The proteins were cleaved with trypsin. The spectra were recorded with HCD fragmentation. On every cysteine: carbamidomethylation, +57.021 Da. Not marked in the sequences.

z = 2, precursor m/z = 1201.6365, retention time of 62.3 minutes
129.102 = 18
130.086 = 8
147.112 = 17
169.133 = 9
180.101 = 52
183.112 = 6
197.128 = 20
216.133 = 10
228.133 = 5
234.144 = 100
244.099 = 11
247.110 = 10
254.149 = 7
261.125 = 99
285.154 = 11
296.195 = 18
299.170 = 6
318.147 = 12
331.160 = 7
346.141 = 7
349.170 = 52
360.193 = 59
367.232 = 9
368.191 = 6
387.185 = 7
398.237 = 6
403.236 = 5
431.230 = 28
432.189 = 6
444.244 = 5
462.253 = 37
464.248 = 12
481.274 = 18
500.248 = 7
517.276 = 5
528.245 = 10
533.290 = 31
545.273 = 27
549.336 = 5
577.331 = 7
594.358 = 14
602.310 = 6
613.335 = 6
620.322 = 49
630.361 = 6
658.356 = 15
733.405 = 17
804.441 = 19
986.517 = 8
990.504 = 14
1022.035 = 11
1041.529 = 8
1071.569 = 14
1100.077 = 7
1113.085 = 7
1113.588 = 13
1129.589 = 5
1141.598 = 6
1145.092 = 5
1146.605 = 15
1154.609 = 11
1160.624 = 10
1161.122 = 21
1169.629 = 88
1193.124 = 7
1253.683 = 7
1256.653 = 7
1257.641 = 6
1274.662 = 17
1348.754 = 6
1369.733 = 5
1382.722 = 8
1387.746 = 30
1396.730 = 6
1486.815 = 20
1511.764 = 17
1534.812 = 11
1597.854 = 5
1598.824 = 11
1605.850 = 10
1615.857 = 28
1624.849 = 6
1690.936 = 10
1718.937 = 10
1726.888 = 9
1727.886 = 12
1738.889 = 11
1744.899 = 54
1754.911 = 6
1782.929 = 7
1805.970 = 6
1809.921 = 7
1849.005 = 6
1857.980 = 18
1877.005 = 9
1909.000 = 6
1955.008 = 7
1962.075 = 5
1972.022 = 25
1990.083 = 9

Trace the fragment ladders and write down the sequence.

Charge 2+ and m/z 1201.6365 put the neutral mass of the precursor at 2401.258 Da.

y-ion ladder, read starting at the C-terminus, from H2O plus a proton (19.018):
y1 147.112: +128.094 = K
y2 234.144: +87.032 = S
y3 349.170: +115.026 = D
y4 462.253: +113.083 = L/I
y5 533.290: +71.037 = A
y6 620.322: +87.032 = S
y7 733.405: +113.083 = L/I
y8 804.441: +71.036 = A
y(n) 990.504: +186.063 = a gap, perhaps W, or A + D, or E + G
y(n) 1146.605: +156.101 = R
y(n) 1274.662: +128.057 = Q
y(n) 1387.746: +113.084 = L/I
y(n) 1486.815: +99.069 = V
y(n) 1615.857: +129.042 = E
y(n) 1744.899: +129.042 = E
y(n) 1857.980: +113.081 = L/I
y(n) 1972.022: +114.042 = N
Beyond the last y ion, up to the whole peptide (MH+): 430.24 = an open gap

b ladder, read from the N-terminal end, beginning with a proton (1.007):
b2 261.125: +260.118 = a gap, perhaps L/I + M(+15.99), or P + Y
b3 360.193: +99.068 = V
b4 431.230: +71.037 = A
b5 545.273: +114.043 = N
b6 658.356: +113.083 = L/I
b(n) 1256.653: +598.297 = an open gap
b(n) 1598.824: +342.171 = a gap, perhaps R + W
b(n) 1782.929: +184.105 = a gap, perhaps A + L/I

Partial sequence: (260.118 Da)VANLEEVLQR(186.063 Da)ALSALDSK. L is written for L/I.

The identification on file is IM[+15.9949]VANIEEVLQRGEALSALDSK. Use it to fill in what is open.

IM[+15.9949] weighs 260.119, for the gap of 260.118.
GE weighs 186.064, for the gap of 186.063.
The whole peptide comes to 2401.252 Da, against 2401.258 measured.

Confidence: confident, 99%
Annotated peaks:
147.112,y1
234.144,y2
349.170,y3
462.253,y4
533.290,y5
620.322,y6
733.405,y7
804.441,y8
990.504,y10
1146.605,y11
1274.662,y12
1387.746,y13
1486.815,y14
1615.857,y15
1744.899,y16
1857.980,y17
1972.022,y18
986.517,y18++
1022.035,y19++
1071.569,y20++
1145.092,y21++
261.125,b2
360.193,b3
431.230,b4
545.273,b5
658.356,b6
1256.653,b11
1598.824,b14
1782.929,b16
129.102,y1-H2O
130.086,y1-NH3
216.133,y2-H2O
331.160,y3-H2O
444.244,y4-H2O
602.310,y6-H2O
1129.589,y11-NH3
1257.641,y12-NH3
1369.733,y13-H2O
1597.854,y15-H2O
1726.888,y16-H2O
1727.886,y16-NH3
1955.008,y18-NH3
1113.085,y21-CH4SO++
197.128,b2-CH4SO
296.195,b3-CH4SO
367.232,b4-CH4SO
481.274,b5-CH4SO
528.245,b5-NH3
594.358,b6-CH4SO
1348.754,b12-CH4SO
1534.812,b14-CH4SO
1605.850,b15-CH4SO
1718.937,b16-CH4SO
1805.970,b17-CH4SO
1877.005,b18-CH4SO
1990.083,b19-CH4SO
403.236,a4
517.276,a5
630.361,a6
1169.629,p-CH4SO++
1193.124,p-NH3++
228.133,int. NI
247.110,int. M[+15.9949]V
285.154,int. VAN
299.170,int. ANI
318.147,int. M[+15.9949]VA
387.185,int. SALD
398.237,int. VANI
432.189,int. M[+15.9949]VAN
1113.588,y21-CH4SO++ M+1